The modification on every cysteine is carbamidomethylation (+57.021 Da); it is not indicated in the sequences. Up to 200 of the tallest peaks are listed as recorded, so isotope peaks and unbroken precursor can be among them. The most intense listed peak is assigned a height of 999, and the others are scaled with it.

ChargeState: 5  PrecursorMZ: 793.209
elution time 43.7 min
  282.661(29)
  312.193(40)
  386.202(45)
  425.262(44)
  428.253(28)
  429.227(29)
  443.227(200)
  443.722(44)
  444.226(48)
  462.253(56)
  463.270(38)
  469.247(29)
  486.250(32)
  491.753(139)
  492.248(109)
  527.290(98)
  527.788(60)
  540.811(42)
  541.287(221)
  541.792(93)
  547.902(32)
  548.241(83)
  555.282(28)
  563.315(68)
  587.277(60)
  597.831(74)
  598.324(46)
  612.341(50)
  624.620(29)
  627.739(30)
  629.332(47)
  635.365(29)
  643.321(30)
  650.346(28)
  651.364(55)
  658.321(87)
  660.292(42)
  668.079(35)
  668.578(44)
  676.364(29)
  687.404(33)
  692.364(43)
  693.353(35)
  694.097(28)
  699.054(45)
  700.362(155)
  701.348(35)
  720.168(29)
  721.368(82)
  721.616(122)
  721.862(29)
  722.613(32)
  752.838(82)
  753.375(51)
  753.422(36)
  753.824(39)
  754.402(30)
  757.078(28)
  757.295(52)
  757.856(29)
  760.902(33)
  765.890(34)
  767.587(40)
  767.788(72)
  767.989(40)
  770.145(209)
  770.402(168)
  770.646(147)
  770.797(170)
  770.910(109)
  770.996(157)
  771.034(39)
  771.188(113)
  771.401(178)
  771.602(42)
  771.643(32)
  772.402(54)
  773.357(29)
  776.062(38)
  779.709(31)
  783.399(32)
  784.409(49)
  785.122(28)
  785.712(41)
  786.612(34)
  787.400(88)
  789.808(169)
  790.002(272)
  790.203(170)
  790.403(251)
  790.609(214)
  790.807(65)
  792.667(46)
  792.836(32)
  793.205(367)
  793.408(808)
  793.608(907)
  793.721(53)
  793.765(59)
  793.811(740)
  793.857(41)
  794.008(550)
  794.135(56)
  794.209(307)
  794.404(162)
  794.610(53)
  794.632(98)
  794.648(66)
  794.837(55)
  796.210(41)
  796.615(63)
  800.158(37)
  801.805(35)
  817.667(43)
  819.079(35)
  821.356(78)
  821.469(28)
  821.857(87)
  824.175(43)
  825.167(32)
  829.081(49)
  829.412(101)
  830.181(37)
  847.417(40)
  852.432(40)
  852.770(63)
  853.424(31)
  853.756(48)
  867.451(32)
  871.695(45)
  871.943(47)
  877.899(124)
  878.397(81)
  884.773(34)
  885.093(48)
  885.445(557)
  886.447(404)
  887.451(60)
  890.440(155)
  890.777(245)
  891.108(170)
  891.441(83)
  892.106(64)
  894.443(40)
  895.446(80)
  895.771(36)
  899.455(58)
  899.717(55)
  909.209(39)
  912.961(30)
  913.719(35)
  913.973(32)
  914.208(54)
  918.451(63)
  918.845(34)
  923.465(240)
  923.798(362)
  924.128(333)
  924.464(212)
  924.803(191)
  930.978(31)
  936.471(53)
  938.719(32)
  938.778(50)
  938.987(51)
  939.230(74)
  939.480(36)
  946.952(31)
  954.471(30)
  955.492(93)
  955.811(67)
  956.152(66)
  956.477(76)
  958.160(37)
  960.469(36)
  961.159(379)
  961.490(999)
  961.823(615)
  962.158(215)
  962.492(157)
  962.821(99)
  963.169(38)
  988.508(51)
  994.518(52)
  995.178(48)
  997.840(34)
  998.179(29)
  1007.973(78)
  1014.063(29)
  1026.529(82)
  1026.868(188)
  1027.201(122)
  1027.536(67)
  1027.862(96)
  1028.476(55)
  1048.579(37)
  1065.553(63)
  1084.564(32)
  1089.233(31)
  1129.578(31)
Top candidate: LPTGPYAANPVIVNALDKLFILHADHEQNCSTSTVR [highly likely, 90%]
Modifications: only the fixed ones
Monoisotopic mass: 3961.0156 Da
Intensity explained: 38%
Cleavages seen: 15 of 35
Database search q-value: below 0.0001
Annotated peaks:
m/z 961.490: y25^3 13C
m/z 961.823: y25^3 13C2
m/z 885.445: b9
m/z 886.447: b9 13C
m/z 961.159: y25^3
m/z 923.798: y24^3 13C
m/z 924.128: y24^3 13C2
m/z 790.002: prec-17^5 13C
m/z 790.403: prec-17^5 13C3
m/z 890.777: y23^3 13C
m/z 923.465: y24^3
m/z 962.158: y25^3 13C3
m/z 924.464: y24^3 13C3
m/z 1026.868: y27^3 13C
m/z 771.401: b8
m/z 790.203: prec-17^5 13C2
m/z 891.108: y23^3 13C2
m/z 789.808: prec-17^5
m/z 700.362: b7
m/z 890.440: y23^3
m/z 877.899: y15^2
m/z 1027.201: y27^3 13C2
m/z 821.857: y14^2 13C
m/z 891.441: y23^3 13C3
m/z 752.838: y13^2
m/z 1026.529: y27^3
m/z 878.397: y15^2 13C
m/z 821.356: y14^2
m/z 1007.973: y17^2
m/z 563.315: y5
m/z 1027.536: y27^3 13C3
m/z 852.770: y22^3 13C
m/z 887.451: b9 13C2
m/z 772.402: b8 13C
m/z 629.332: b6
m/z 312.193: b3
m/z 852.432: y22^3
m/z 547.902: y14^3
m/z 867.451: b9-18
m/z 428.253: int. ALDK
m/z 650.346: y6

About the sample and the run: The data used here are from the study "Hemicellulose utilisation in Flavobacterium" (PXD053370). The sample material stems from Flavobacterium sp. F52. Sample details: strain: DSM2064 (UW101); material: whole cells; medium: minimal A medium with xyloglucan. Digestion of the proteins employed trypsin. For these measurements the instrument was Orbitrap Fusion.